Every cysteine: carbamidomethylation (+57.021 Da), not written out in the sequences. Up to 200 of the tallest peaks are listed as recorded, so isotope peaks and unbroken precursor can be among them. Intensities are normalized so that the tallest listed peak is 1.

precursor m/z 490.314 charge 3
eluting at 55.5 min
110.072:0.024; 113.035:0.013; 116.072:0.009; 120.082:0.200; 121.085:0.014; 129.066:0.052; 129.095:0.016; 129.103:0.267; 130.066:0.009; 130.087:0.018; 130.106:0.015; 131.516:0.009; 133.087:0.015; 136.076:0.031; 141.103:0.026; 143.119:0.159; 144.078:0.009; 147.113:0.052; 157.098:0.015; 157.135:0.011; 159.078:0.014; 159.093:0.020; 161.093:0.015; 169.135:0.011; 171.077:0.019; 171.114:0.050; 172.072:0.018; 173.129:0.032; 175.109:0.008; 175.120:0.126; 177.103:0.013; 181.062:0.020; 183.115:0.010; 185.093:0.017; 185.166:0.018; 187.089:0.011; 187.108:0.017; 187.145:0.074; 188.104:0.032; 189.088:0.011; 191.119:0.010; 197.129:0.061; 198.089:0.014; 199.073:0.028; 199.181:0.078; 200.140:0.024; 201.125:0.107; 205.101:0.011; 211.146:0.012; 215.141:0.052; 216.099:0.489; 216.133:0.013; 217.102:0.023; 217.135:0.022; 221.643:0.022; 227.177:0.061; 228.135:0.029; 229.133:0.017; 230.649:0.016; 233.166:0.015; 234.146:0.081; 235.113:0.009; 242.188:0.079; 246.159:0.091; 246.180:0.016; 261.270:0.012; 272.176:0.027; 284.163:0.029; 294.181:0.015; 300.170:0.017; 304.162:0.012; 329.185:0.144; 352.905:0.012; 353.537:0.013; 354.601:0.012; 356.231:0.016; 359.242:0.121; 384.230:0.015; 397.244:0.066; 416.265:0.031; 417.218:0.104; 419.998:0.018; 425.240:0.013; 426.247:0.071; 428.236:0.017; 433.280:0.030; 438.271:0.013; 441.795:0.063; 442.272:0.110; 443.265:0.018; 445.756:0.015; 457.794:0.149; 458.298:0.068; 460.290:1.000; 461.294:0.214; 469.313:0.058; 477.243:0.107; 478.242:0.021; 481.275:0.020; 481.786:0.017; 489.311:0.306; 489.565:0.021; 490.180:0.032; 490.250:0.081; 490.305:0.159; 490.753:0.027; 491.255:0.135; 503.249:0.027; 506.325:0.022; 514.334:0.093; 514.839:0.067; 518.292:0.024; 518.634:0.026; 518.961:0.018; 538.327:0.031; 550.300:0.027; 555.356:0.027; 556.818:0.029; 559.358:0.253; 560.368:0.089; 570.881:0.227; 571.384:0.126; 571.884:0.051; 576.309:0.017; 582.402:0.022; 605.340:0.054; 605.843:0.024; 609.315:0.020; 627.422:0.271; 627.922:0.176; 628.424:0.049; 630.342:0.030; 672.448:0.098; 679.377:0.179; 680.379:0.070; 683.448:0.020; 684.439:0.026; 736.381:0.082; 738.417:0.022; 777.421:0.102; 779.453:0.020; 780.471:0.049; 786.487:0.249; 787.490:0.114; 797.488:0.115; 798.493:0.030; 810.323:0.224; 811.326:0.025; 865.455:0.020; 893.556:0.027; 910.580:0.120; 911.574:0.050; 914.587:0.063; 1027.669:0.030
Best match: TNILLKNLVTIAR
How sure: 0.99
Lower-ranked matches: n/a
Calculated mass: 1467.9137 Da | Measured neutral mass: 1467.920 Da | Residues whose order the peaks leave open: none
Marked peaks:
mz,ion
173.129,int VT-28
175.120,y1
183.115,int VT-18
187.145,int TI-28
188.104,a2
197.129,int TI-18
198.089,b2-18
199.073,b2-17
199.181,int IL-28
200.140,int NI-28
201.125,int VT
215.141,int TI
216.099,b2
217.102,b2+i
221.643,y4-18^2
227.177,int IL
228.135,int NI
229.133,y2-17
230.649,y4^2
242.188,int LK
246.159,y2
329.185,b3
356.231,int LKN
359.242,y3
425.240,b4-17
442.272,b4
443.265,y4-17
457.794,y8^2
458.298,y8^2+i
460.290,y4
461.294,y4+i
469.313,int LLKN
514.334,y9^2
514.839,y9^2+i
538.327,b5-17
555.356,b5
559.358,y5
570.881,y10^2
571.384,y10^2+i
571.884,y10^2+2i
627.422,y11^2
627.922,y11^2+i
628.424,y11^2+2i
672.448,y6
683.448,b6
684.439,y12^2
780.471,b7-17
786.487,y7
787.490,y7+i
797.488,b7
798.493,b7+i
893.556,b8-17
910.580,b8
914.587,y8
1027.669,y9

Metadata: The analysed material came from Homo sapiens. Cleavage enzyme: trypsin. Fragmentation = HCD.